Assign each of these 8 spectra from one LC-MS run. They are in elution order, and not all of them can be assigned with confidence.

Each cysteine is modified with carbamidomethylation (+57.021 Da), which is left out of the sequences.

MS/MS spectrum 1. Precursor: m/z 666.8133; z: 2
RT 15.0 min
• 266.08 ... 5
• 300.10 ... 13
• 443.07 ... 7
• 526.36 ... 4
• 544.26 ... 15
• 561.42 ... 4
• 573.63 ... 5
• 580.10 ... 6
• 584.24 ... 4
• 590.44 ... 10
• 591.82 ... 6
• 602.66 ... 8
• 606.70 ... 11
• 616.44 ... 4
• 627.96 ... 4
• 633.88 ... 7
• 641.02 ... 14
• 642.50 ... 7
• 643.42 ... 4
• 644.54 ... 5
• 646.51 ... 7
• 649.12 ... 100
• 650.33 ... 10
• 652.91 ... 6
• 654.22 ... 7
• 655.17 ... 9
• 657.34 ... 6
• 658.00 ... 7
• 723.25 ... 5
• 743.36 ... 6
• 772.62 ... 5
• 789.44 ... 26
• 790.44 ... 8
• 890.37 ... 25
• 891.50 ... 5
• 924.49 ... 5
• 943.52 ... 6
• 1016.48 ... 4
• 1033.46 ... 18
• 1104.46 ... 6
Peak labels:
| m/z | ion |
|---|---|
| 526.36 | b4-H2O |
| 544.26 | b4 |
| 658.00 | prec-H2O++ |
| 789.44 | y6 |
| 790.44 | y6 13C |
Assignment: EREEREEAER [0.45]

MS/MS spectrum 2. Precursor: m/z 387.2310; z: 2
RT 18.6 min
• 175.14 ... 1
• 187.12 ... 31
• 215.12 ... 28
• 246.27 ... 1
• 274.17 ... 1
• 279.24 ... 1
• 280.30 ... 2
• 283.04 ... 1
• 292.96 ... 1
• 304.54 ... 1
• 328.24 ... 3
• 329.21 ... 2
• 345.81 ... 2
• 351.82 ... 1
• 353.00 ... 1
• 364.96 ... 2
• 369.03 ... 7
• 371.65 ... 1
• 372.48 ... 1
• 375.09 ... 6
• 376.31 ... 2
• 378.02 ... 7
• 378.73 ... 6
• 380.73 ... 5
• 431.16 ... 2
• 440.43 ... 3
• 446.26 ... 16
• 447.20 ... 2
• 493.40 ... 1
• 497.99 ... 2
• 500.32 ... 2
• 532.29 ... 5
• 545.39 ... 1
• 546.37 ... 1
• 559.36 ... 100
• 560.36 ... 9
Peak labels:
| m/z | ion |
|---|---|
| 187.12 | a2 |
| 215.12 | b2 |
| 328.24 | b3 |
| 375.09 | y3 |
| 446.26 | y4 |
| 447.20 | y4 13C |
| 559.36 | y5 |
| 560.36 | y5 13C |
Assignment: TIIAAER [0.75]

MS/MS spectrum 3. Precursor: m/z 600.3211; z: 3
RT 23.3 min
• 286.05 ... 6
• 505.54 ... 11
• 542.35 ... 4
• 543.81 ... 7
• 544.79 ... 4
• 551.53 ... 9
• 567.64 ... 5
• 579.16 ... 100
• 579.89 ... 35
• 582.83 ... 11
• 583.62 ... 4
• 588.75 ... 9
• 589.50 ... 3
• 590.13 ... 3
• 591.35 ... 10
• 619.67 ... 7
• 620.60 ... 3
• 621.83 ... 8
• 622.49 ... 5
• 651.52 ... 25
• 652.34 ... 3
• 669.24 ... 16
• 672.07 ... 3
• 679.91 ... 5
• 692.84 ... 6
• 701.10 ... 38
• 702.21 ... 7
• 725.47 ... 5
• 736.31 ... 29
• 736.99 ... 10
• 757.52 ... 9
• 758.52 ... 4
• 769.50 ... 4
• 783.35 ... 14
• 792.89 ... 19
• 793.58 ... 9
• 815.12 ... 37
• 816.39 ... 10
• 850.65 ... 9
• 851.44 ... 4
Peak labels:
| m/z | ion |
|---|---|
| 286.05 | b3 |
| 505.54 | y12+++ |
| 551.53 | y8++ |
| 651.52 | y10++ |
| 701.10 | y11++ |
| 757.52 | y12++ |
| 815.12 | y13++ |
| 850.65 | y14++ |
Assignment: VADIVAEM(+15.99)CRPLRPR [0.90]
Elemental formula: C75H131N25O22S2; Matched intensity: 28%; Protein's organism: Trypanosoma brucei

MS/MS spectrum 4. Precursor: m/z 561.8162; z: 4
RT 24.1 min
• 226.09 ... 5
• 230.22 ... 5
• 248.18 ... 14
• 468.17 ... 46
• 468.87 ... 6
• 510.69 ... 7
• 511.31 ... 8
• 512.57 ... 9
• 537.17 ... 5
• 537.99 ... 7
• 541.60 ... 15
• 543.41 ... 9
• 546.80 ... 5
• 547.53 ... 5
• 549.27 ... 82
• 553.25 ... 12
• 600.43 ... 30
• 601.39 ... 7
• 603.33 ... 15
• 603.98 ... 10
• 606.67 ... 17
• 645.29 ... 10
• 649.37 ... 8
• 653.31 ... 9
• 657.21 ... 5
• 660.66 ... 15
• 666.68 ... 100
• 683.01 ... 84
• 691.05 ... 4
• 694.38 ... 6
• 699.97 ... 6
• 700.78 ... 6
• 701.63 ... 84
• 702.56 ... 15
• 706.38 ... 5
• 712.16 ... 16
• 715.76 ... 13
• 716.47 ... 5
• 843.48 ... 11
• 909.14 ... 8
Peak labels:
| m/z | ion |
|---|---|
| 230.22 | y2-H2O |
| 248.18 | y2 |
| 468.17 | y12+++ |
| 549.27 | y14+++ |
| 600.43 | b6 |
| 601.39 | b6 13C |
| 603.33 | y10++ |
| 606.67 | y16+++ |
| 649.37 | y17+++ |
| 653.31 | y11++ |
| 666.68 | b18+++ |
| 683.01 | y18+++ |
| 701.63 | y12++ |
| 843.48 | b8 |
| 909.14 | y16++ |
Assignment: VVTKGDDKPVIQVQFRGETK [0.99]
Elemental formula: C99H166N28O31; Matched intensity: 71%; Protein's organism: Trypanosoma brucei

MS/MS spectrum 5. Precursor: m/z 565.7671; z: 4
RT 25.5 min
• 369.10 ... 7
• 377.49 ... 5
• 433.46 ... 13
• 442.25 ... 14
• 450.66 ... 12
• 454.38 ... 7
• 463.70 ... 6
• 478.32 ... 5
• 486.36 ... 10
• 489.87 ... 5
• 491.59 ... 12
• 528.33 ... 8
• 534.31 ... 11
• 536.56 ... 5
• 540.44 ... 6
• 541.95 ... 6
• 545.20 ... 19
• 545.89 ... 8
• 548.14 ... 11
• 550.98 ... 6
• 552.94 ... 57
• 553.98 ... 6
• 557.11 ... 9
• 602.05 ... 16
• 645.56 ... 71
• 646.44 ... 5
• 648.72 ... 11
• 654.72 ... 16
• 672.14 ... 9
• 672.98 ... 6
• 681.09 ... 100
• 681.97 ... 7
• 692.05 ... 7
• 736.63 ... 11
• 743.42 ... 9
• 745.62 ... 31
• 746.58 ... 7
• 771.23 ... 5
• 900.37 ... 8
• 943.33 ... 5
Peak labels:
| m/z | ion |
|---|---|
| 450.66 | b7++ |
| 486.36 | b8++ |
| 545.20 | y8++ |
| 602.05 | y9++ |
| 645.56 | y10++ |
| 654.72 | y16+++ |
| 681.09 | y11++ |
| 743.42 | a6 |
| 745.62 | y12++ |
| 771.23 | b6 |
| 900.37 | b7 |
Assignment: WLNDNQEASLDEYNHRQK [0.90]
Elemental formula: C96H142N30O34; Matched intensity: 52%; Protein's organism: Trypanosoma brucei

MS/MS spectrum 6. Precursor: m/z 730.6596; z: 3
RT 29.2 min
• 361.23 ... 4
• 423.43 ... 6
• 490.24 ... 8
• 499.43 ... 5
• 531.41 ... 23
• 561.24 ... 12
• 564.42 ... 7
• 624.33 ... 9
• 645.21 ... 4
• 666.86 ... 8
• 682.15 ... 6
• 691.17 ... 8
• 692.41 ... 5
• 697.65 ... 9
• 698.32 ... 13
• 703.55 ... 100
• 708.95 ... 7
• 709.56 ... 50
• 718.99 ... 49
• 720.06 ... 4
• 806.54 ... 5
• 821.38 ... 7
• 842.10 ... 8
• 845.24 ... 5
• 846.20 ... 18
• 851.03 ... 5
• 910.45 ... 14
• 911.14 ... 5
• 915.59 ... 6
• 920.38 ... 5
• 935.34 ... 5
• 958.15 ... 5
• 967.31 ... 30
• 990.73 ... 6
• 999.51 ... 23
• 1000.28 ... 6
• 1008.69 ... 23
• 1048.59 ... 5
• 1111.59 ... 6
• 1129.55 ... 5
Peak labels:
| m/z | ion |
|---|---|
| 361.23 | y3 |
| 423.43 | y7++ |
| 490.24 | y4 |
| 531.41 | y9++ |
| 561.24 | y5 |
| 698.32 | y6 |
| 845.24 | y7 |
| 846.20 | y14++ |
| 851.03 | b14++ |
| 910.45 | y15++ |
| 915.59 | b15++ |
| 967.31 | y16++ |
| 999.51 | b17-H2O++ |
| 1008.69 | b17++ |
| 1111.59 | b9-H2O |
| 1129.55 | b9 |
Assignment: EQIENMIRDSEM(+15.99)HAEADR [0.98]
Elemental formula: C86H140N28O35S2; Matched intensity: 38%; Protein's organism: Trypanosoma brucei

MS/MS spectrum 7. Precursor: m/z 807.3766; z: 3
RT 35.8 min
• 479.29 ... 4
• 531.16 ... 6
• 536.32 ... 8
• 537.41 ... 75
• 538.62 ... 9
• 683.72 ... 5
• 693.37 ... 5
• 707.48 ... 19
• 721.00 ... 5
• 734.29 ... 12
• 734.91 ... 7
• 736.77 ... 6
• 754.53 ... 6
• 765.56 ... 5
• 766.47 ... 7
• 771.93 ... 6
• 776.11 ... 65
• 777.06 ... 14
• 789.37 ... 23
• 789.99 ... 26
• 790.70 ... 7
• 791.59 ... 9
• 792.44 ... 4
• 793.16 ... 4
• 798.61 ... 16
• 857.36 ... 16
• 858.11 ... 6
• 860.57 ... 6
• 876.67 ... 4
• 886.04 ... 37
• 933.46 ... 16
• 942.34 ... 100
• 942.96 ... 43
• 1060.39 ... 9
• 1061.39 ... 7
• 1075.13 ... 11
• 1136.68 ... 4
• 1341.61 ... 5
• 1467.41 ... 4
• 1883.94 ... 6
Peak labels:
| m/z | ion |
|---|---|
| 537.41 | y5 |
| 707.48 | y7 |
| 776.11 | b7 |
| 777.06 | b7 13C |
| 789.37 | y8-NH3 |
| 857.36 | b15++ |
| 886.04 | b16++ |
| 933.46 | b17-H2O++ |
| 942.34 | b17++ |
| 1075.13 | b20++ |
| 1883.94 | b17 |
Assignment: EMASDNQMM(+15.99)GQFDLVGIPPAPR [0.20] / EMASDNQM(+15.99)MGQFDLVGIPPAPR [0.20] / EM(+15.99)ASDNQMMGQFDLVGIPPAPR [0.15]
Same sequence; the site is what is uncertain.

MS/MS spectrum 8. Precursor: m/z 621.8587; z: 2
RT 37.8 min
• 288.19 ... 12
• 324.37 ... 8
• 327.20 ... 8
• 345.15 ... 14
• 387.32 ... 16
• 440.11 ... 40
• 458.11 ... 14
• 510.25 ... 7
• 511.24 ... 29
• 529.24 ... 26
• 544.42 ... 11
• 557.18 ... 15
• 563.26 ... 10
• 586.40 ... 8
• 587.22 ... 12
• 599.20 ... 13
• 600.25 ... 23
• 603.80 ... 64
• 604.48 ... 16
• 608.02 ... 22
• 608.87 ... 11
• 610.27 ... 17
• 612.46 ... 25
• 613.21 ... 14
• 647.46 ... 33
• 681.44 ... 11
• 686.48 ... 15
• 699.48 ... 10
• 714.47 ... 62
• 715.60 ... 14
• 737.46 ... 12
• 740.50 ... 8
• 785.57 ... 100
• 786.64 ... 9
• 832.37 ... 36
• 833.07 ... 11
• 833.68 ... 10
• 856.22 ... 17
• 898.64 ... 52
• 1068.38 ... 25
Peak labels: no ion series assigned
Assignment: unassigned

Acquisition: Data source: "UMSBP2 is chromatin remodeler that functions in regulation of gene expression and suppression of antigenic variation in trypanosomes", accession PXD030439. The sample material stems from Trypanosoma brucei. The study examines whether the Trypanosoma brucei zinc-finger protein UMSBP2 acts as a chromatin remodeler. Proteins binding UMSBP2 were captured from cell lysate on an affinity column carrying UMSBP2, eluted with high salt, separated by SDS-PAGE, and gel bands were identified by LC-MS/MS. Cell lysate passed over TbUMSBP2 affinity column; high-salt eluates separated by SDS-PAGE, bands excised and trypsin-digested; peptides analysed by LC-MS/MS on LTQ Orbitrap. Sample conditions: material: cell lysate; treatment: affinity pull-down with TbUMSBP2 bait; extract: high-salt eluate, SDS-PAGE gel band, tryptic digest. The protein sample was treated with trypsin for digestion. Precursors were fragmented using CID; instrument: LTQ Orbitrap. Expect fragment mass errors of up to 0.5 m/z.